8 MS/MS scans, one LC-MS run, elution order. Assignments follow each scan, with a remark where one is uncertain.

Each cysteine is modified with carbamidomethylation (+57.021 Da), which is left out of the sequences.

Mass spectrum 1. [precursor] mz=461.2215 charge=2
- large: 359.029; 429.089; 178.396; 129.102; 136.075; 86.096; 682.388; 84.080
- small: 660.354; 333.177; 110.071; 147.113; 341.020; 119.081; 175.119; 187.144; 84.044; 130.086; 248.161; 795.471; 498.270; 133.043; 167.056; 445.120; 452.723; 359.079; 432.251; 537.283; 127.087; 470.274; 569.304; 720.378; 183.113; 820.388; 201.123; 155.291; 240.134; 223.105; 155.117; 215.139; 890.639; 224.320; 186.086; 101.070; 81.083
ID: TCDLVGEK
Est. probability: 90%
Other possibilities: none in contention
Mass error: +1.2 ppm
Protein's organism: Homo sapiens
Fragment assignments: immonium E-18 = 84.044; immonium K-17 = 84.080; immonium L/I = 86.096; y1-18 = 129.102; y1-17 = 130.086; immonium C(cam) = 133.043; y1 = 147.113; y3 = 333.177; y6 = 660.354; y7 = 820.388

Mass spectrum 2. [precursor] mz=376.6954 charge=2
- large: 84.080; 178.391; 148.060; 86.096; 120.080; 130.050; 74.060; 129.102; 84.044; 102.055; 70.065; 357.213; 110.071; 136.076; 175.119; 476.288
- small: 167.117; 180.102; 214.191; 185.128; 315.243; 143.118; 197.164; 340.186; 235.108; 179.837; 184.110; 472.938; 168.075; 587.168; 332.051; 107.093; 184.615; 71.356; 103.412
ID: none found

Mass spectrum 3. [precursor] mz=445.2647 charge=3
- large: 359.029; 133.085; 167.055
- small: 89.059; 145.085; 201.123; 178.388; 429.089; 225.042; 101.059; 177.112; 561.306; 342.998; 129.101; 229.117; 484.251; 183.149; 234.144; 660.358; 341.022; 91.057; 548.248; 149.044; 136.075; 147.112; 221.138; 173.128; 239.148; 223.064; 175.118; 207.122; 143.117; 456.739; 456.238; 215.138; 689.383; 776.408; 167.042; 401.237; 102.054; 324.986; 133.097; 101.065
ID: TLITM[Oxidation]LIGQLSK
Est. probability: 30%
Other possibilities: none in contention
Fragment assignments: y1-18 = 129.101; y1 = 147.112; b2 = 215.138; y2 = 234.144; b6 = 689.383

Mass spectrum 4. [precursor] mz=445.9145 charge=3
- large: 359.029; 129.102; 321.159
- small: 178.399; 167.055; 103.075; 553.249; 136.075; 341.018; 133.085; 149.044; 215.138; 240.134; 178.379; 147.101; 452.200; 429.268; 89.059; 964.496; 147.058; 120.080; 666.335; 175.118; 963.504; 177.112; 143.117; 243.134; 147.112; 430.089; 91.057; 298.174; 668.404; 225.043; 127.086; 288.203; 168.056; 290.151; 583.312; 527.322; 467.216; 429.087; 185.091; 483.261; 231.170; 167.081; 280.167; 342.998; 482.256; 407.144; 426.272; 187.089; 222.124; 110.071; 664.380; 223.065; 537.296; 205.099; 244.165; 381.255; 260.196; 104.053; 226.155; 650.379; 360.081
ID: no confident match

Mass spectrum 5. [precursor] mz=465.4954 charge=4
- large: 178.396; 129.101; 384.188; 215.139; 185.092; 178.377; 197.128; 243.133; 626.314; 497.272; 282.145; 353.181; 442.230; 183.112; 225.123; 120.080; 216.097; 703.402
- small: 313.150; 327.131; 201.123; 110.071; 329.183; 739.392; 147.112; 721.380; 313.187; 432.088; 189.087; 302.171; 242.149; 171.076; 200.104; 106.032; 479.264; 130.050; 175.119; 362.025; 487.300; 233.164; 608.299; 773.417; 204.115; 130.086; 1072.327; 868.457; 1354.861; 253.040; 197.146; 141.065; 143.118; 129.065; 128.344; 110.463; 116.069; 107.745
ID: unassigned

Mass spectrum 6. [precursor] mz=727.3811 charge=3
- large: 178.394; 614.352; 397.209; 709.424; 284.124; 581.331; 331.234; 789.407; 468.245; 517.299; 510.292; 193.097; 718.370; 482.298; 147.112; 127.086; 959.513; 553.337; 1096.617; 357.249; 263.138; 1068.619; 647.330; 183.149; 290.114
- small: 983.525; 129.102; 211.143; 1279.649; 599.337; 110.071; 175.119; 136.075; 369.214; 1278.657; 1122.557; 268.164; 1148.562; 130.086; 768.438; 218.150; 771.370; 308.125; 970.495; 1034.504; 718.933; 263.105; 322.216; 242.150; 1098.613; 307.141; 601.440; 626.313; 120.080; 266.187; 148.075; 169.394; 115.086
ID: AGESVLVHGASGGVGLAACQIAR
Est. probability: 90%
Other possibilities: none in contention
Mass error: +2.1 ppm
Protein's organism: Homo sapiens
Fragment assignments: immonium H = 110.071; y1 = 175.119; y5 = 647.330; y6 = 718.370; y7 = 789.407; y9 = 959.513; b13 = 1122.557; b15 = 1278.657

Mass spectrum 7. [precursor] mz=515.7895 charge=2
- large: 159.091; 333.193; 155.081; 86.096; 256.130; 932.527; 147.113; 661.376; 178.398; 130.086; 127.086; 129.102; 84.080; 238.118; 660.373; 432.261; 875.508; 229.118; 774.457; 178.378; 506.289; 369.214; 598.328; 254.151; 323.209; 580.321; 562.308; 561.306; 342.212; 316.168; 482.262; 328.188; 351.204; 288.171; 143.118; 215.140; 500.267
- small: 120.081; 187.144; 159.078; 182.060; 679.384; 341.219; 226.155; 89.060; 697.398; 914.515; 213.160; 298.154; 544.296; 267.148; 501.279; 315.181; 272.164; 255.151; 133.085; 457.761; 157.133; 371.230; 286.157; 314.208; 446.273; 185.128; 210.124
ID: unknown

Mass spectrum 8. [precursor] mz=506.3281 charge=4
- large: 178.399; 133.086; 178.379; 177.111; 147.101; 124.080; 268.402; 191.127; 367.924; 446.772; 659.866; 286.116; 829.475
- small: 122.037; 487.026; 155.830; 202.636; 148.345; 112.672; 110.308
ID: unassigned

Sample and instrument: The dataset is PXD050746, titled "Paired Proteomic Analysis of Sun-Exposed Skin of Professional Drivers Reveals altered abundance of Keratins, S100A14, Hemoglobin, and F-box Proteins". The specimen is from Homo sapiens. Recorded for this sample: material: facial skin (microdermabrasion sample). The protease here was trypsin. The peptide ions were fragmented by HCD; the mass spectrometer was Orbitrap Fusion Lumos.